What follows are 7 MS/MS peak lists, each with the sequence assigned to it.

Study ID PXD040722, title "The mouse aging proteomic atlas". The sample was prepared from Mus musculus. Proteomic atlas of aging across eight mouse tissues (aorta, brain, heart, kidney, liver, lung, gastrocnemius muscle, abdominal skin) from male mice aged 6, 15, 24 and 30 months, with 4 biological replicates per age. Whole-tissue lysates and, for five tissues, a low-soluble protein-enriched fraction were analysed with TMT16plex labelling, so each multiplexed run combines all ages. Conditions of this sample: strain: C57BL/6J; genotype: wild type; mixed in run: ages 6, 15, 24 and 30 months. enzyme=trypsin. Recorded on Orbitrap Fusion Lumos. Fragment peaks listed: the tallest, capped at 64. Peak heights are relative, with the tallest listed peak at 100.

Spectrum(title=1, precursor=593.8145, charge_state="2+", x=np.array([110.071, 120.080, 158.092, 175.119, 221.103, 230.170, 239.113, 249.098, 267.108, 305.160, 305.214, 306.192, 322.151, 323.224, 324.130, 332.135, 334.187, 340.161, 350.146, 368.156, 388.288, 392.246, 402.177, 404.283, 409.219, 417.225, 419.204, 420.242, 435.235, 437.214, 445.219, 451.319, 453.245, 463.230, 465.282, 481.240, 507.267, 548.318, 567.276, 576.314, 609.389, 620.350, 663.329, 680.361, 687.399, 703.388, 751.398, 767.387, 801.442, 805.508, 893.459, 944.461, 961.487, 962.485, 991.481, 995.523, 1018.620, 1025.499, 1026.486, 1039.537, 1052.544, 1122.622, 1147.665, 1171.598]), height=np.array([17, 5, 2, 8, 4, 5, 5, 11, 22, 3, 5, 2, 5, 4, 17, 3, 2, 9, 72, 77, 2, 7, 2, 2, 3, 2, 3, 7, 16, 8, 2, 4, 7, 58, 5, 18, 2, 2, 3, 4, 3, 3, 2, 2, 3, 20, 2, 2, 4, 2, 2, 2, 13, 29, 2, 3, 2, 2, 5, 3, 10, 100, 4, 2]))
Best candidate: [+304.2071]-DM[+15.9949]LANFR (highly likely)
Peak assignments: y6-CH4SO = 703.39, y1 = 175.12, b1 = 420.24, a1 = 392.25, immonium F = 120.08, intact tag = 305.21, b5-CH4SO = 801.44, b4-CH4SO = 687.40, y2-NH3 = 305.16, y3-NH3 = 419.20, b2 = 567.28, y5 = 620.35, y1-NH3 = 158.09, b3 = 680.36, y4 = 507.27, y6 = 767.39, b4 = 751.40

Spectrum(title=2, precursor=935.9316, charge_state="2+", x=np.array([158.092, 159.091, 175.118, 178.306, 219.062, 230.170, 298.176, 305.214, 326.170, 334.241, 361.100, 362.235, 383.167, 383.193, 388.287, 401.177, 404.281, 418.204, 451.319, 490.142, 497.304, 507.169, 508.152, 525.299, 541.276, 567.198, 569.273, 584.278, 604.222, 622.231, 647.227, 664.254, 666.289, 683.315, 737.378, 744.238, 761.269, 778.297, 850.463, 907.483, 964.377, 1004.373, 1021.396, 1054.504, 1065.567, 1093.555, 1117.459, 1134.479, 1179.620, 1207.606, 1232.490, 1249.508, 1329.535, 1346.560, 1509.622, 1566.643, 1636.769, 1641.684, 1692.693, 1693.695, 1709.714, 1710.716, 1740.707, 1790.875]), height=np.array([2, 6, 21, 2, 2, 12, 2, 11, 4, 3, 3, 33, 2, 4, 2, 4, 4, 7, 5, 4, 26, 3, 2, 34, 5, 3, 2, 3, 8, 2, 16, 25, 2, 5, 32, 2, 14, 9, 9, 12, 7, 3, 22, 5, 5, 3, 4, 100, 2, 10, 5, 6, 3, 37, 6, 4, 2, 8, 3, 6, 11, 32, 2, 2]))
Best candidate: [+304.2071]-GYPDIGWNPC[+45.9877]GGER (highly likely)
Peak assignments: y10 = 1134.48, y12 = 1346.56, b2 = 525.30, b1 = 362.24, b4 = 737.38, a2 = 497.30, y6 = 664.25, y9 = 1021.40, y1 = 175.12, y6-NH3 = 647.23, y7-NH3 = 761.27, b6 = 907.48, intact tag = 305.21, b8 = 1207.61, b5 = 850.46, y7 = 778.30, y4 = 418.20, y8 = 964.38, y13 = 1509.62, y11 = 1249.51, immonium W = 159.09, internal PDIGWN = 683.32, a7 = 1065.57, y11-NH3 = 1232.49, internal PC[+45.9877]GGE = 490.14, internal PDI = 326.17, y10-NH3 = 1117.46, y4-NH3 = 401.18, internal PDIG = 383.19, internal NPC[+45.9877] = 361.10, b7 = 1093.56, y12-NH3 = 1329.54, y5 = 567.20, y9-NH3 = 1004.37, a1 = 334.24, y1-NH3 = 158.09, internal PDIGW = 569.27

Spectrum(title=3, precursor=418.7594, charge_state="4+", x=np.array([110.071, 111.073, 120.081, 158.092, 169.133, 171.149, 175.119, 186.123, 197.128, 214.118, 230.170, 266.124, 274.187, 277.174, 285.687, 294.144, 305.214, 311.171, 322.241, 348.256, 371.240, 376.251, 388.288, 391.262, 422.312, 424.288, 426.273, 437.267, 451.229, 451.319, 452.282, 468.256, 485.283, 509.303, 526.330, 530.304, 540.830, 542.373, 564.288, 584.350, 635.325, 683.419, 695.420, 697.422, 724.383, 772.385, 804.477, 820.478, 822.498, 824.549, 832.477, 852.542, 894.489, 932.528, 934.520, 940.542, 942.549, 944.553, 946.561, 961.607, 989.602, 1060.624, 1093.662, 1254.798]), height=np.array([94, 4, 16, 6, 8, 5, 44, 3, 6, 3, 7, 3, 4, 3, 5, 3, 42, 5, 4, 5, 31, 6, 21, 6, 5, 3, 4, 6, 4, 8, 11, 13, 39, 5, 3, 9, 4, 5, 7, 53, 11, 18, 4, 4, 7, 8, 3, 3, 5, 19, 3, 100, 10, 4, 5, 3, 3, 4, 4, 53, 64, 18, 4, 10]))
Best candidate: [+304.2071]-DK[+304.2071]HVVNPVR (almost certain)
Peak assignments: b2 = 852.54, immonium H = 110.07, b3 = 989.60, a3 = 961.61, y5 = 584.35, y1 = 175.12, intact tag = 305.21, y4 = 485.28, y3 = 371.24, a2 = 824.55, y6 = 683.42, y4-NH3 = 468.26, internal PV-CO = 169.13, y1-NH3 = 158.09, internal PV = 197.13, internal VNP = 311.17, immonium H 13C = 111.07, y2 = 274.19, y7 = 820.48, internal VN = 214.12, y3++ = 186.12

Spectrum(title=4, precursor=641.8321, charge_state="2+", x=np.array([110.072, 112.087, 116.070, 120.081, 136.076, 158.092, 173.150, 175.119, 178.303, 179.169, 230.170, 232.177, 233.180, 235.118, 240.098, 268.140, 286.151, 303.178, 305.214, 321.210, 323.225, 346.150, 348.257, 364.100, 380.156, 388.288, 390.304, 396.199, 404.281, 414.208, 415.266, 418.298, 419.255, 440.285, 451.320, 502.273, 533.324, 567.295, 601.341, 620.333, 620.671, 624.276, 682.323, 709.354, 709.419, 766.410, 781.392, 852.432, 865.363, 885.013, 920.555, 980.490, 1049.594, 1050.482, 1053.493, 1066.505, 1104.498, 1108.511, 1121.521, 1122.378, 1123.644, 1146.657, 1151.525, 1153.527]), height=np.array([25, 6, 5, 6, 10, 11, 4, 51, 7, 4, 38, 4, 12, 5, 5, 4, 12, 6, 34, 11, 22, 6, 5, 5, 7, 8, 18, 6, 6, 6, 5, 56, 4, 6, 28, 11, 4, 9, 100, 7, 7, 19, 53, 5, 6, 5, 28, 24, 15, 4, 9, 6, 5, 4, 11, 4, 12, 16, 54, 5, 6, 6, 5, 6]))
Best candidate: [+304.2071]-LC[+45.9877]DVAQQR (highly likely)
Peak assignments: y5 = 601.34, b1 = 418.30, b3 = 682.32, y1 = 175.12, intact tag = 305.21, b4 = 781.39, b5 = 852.43, a1 = 390.30, y7 = 865.36, y2-NH3 = 286.15, y1-NH3 = 158.09, y4 = 502.27, b2 = 567.30, y3-NH3 = 414.21, immonium R-NH3 = 112.09, b6 = 980.49, y2 = 303.18, internal C[+45.9877]DV = 364.10

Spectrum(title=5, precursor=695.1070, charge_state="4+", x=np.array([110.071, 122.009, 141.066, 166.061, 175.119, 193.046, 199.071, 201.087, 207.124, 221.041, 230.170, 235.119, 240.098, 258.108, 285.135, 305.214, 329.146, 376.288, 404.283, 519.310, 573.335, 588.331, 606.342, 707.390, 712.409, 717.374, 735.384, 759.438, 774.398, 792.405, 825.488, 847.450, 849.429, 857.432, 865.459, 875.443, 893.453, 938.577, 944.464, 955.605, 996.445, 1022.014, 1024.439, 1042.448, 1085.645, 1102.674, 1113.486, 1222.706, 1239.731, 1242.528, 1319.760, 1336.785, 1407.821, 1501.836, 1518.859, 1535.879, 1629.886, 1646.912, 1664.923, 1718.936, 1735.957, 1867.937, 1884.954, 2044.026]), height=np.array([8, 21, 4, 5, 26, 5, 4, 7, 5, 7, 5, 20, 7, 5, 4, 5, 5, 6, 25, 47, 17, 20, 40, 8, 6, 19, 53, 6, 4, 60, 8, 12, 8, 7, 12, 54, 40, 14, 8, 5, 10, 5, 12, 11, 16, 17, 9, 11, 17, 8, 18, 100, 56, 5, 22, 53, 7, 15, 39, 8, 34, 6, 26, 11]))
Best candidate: [+304.2071]-VDSEGTC[+45.9877]AEQAPHFLLRPTSIR (highly likely)
Peak assignments: y11 = 1336.79, b5 = 792.41, y12 = 1407.82, b6-H2O = 875.44, b4 = 735.38, y13 = 1535.88, b2 = 519.31, b3 = 606.34, b6 = 893.45, y14 = 1664.92, y15 = 1735.96, y16 = 1884.95, y1 = 175.12, b1 = 404.28, y13-NH3 = 1518.86, internal PH = 235.12, b3-H2O = 588.33, b4-H2O = 717.37, y11-NH3 = 1319.76, y5 = 573.34, y10 = 1239.73, y9 = 1102.67, y9-NH3 = 1085.65, y14-H2O = 1646.91, y8-NH3 = 938.58, b7-H2O = 1024.44, a6 = 865.46, y10-NH3 = 1222.71, b7 = 1042.45, b8 = 1113.49, a4 = 707.39, b9 = 1242.53, y15-NH3 = 1718.94, y7-NH3 = 825.49, immonium H = 110.07, internal EQ-H2O = 240.10, internal C[+45.9877]A = 221.04, internal AE = 201.09, y16-NH3 = 1867.94, y13-H2O++ = 759.44, a1 = 376.29, y6-NH3 = 712.41, internal EQ = 258.11, y18++ = 1022.01, y8 = 955.61, internal PH-CO = 207.12, internal C[+45.9877]A-CO = 193.05, intact tag = 305.21, internal AEQ = 329.15, b5-H2O = 774.40, internal HF = 285.14

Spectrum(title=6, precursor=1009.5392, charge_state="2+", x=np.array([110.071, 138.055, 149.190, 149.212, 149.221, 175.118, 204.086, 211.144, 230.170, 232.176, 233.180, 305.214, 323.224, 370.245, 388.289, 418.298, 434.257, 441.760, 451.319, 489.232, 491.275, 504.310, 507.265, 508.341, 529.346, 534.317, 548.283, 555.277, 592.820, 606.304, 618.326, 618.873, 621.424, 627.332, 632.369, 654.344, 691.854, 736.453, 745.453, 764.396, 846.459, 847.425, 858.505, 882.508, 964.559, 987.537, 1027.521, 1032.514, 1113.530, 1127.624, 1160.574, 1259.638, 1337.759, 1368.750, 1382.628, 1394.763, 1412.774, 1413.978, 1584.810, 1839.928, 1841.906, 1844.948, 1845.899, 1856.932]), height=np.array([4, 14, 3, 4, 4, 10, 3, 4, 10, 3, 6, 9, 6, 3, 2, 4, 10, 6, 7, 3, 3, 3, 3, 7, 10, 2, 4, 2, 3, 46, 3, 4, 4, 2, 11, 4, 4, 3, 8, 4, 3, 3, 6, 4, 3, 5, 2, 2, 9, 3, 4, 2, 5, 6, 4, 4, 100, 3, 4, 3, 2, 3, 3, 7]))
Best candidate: [+304.2071]-EGDPGGTLEVTEAALVR (almost certain)
Peak assignments: y14 = 1412.77, b3 = 606.30, y5 = 529.35, y1 = 175.12, b1 = 434.26, intact tag = 305.21, y8 = 858.51, y9 = 987.54, y14-H2O = 1394.76, y15++ = 764.40, y16 = 1584.81, b9 = 1160.57, y3-NH3 = 370.25, y11-NH3++ = 592.82, b2 = 491.28, b10 = 1259.64, internal PGGTLE = 555.28

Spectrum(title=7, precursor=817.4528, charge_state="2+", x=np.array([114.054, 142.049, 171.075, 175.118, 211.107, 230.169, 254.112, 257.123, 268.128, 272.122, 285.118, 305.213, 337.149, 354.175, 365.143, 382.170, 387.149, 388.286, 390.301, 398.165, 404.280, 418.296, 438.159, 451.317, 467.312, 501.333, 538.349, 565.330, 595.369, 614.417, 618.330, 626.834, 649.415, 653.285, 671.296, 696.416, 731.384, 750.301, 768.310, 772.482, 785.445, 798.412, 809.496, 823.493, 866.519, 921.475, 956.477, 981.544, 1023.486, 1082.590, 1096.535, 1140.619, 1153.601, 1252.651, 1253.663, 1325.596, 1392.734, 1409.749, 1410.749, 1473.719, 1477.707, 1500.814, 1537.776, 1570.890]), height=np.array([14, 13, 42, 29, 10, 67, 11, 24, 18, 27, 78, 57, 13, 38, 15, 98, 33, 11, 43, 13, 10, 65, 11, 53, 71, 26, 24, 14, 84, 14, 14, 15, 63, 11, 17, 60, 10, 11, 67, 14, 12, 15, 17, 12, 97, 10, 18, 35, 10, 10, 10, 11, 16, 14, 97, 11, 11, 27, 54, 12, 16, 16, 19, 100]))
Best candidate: [+304.2071]-LM[+15.9949]LGTC[+45.9877]PTK[+304.2071] (highly likely)
Peak assignments: b1 = 418.30, y3 = 649.42, intact tag = 305.21, y1 = 451.32, a1 = 390.30, b2-CH4SO = 501.33, y6 = 956.48, y4 = 798.41, b3-CH4SO = 614.42, b2 = 565.33, b5-CH4SO = 772.48, parent-CH4SO++ = 785.45, b6-CH4SO = 921.48